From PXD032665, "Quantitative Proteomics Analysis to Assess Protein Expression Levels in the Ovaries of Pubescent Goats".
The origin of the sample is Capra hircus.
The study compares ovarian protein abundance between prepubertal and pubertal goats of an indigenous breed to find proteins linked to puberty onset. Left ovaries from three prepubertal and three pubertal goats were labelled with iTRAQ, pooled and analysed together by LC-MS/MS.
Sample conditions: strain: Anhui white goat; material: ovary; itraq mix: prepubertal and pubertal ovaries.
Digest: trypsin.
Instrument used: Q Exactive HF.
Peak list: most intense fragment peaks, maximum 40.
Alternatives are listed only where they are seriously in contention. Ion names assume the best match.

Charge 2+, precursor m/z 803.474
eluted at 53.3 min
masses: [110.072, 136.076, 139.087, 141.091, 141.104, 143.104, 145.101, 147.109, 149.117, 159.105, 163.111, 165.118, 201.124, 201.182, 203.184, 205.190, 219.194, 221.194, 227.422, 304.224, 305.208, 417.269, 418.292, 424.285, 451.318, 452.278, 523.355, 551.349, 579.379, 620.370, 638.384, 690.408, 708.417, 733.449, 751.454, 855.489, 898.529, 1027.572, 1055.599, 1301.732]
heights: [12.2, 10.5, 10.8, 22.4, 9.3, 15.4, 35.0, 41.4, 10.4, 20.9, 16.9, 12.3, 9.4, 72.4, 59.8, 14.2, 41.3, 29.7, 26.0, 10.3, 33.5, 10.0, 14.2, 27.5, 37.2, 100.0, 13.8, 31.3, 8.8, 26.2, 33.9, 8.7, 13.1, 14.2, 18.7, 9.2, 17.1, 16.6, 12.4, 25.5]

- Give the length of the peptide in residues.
  A total of 8 residues.

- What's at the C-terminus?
  Lysine, written K.

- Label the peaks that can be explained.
  y(1)+ at 451.318, y(2)+ at 579.379, y(3)+ at 708.417, y(4)+ at 855.489, y(6)+ at 1055.599, b(1)+ at 452.278, b(2)+ at 551.349, b(3)+ at 638.384, b(4)+ at 751.454, b(5)+ at 898.529, b(6)+ at 1027.572, y(3)-H2O+ at 690.408, b(3)-H2O+ at 620.370, b(4)-H2O+ at 733.449, a(1)+ at 424.285, a(2)+ at 523.355, internal-SL at 201.124

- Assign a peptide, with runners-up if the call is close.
  (+304.21)-FVSLFEQK(+304.21)
Assignment confidence: 99%

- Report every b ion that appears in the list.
  b1, b2, b3, b4, b5 and b6.